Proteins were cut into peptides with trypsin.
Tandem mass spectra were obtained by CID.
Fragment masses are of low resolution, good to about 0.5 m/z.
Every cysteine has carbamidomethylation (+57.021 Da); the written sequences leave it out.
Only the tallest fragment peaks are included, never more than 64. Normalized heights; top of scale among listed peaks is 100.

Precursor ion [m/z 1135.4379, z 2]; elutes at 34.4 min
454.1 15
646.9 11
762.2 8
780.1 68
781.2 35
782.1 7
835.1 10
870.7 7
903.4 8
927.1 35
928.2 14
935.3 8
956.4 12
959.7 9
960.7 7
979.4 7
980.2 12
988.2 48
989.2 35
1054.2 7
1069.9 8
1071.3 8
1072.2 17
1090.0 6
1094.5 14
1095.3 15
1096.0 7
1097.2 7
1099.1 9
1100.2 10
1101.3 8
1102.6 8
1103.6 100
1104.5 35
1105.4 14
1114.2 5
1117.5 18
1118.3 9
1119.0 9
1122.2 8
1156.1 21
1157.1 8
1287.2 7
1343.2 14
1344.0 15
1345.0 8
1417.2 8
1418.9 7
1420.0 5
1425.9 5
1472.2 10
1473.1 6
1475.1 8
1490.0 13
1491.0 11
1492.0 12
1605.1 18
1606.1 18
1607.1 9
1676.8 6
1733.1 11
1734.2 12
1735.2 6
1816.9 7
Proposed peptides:
1. MYGGGAGAGMNM[Oxidation]GGDM[Oxidation]PGGDYSGK (tentative)
2. MYGGGAGAGM[Oxidation]NMGGDM[Oxidation]PGGDYSGK (tentative)
Positional isomers that this scan does not fully resolve.
Peaks accounted for (top candidate):
m/z 454.1: y4
m/z 646.9: b8-H2O
m/z 762.2: y8-H2O
m/z 780.1: y8
m/z 781.2: y8 13C
m/z 835.1: b10-H2O
m/z 927.1: y9
m/z 928.2: y9 13C
m/z 959.7: y21++
m/z 988.2: y22++
m/z 1069.9: y23++
m/z 1096.0: b12-H2O
m/z 1099.1: y11
m/z 1114.2: b12
m/z 1156.1: y12
m/z 1157.1: y12 13C
m/z 1343.2: b15
m/z 1344.0: b15 13C
m/z 1417.2: y14
m/z 1472.2: b16-H2O
m/z 1473.1: b16-H2O 13C
m/z 1490.0: b16
m/z 1491.0: b16 13C
m/z 1605.1: y16
m/z 1606.1: y16 13C